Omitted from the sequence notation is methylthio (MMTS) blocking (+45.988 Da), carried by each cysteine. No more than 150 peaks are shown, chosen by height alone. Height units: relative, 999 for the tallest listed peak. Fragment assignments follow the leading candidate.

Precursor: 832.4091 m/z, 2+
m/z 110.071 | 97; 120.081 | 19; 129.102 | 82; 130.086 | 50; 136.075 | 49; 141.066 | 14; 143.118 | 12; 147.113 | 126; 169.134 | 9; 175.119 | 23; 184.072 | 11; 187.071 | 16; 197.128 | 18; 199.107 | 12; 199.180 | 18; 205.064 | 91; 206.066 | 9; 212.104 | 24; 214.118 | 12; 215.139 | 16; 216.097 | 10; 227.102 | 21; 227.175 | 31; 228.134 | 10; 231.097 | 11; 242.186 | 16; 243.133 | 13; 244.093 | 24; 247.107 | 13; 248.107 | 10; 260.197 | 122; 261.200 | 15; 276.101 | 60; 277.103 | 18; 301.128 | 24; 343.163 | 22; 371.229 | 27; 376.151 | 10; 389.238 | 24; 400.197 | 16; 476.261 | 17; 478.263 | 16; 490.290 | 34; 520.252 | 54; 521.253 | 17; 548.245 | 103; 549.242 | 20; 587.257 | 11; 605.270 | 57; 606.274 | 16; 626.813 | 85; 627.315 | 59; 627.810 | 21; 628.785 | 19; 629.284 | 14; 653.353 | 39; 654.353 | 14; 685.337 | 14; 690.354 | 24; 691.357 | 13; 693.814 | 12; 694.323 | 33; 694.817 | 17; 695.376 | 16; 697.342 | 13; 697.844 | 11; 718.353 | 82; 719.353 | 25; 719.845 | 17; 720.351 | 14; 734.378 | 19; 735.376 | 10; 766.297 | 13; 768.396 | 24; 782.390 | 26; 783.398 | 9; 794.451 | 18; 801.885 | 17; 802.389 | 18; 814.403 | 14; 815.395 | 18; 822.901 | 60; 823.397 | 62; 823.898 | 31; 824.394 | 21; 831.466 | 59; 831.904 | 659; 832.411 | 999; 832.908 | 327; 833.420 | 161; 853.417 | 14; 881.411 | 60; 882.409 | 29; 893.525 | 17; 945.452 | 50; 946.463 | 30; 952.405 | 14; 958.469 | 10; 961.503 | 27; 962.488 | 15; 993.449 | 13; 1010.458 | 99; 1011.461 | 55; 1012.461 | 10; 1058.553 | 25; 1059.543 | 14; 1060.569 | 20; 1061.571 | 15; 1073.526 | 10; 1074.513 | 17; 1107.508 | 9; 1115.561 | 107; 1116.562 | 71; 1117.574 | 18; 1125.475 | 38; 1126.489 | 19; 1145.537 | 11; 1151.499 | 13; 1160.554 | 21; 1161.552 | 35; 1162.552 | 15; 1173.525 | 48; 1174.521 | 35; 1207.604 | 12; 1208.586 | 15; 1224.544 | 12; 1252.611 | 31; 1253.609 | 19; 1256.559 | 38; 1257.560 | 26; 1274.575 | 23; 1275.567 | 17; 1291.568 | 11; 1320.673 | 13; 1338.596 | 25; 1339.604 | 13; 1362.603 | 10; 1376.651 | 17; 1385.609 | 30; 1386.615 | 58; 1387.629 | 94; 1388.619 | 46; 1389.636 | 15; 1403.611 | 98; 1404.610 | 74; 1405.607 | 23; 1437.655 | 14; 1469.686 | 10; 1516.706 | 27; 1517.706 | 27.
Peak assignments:
mz,ion
136.075,immonium Y
175.119,y1
199.180,a2
227.175,b2
832.411,p^2+
832.908,p^2+ 13C
881.411,y7
882.409,y7 13C
1010.458,y8
1011.461,y8 13C
1012.461,y8 13C2
1125.475,y9
1173.525,b10-NH3
1174.521,b10-NH3 13C
1224.544,y10
1338.596,y11
1339.604,y11 13C
1437.655,y12
Putative IDs: {"LLVNVDEEDYELGR": 0.90}
Formula: C72H114N18O27
Theoretical neutral mass: 1662.8101 Da
Precursor mass error: -3.9 ppm
Bond coverage: 7 of 13
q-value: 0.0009
Source protein: Death effector domain-containing protein (Dedd, Q9Z2K0)
Location: 292-305
Taxon: Rattus norvegicus
Observed mass: 1662.804 Da

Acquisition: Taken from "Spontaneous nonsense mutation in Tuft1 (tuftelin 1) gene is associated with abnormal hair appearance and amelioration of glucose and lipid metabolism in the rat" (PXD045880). This sample is of Rattus norvegicus origin. Recorded for this sample: strain: BXH6 recombinant inbred; material: liver; genotype: Tuft1 nonsense mutant. The digest was prepared with trypsin. MS2 spectra: HCD, acquired on Orbitrap Exploris 480.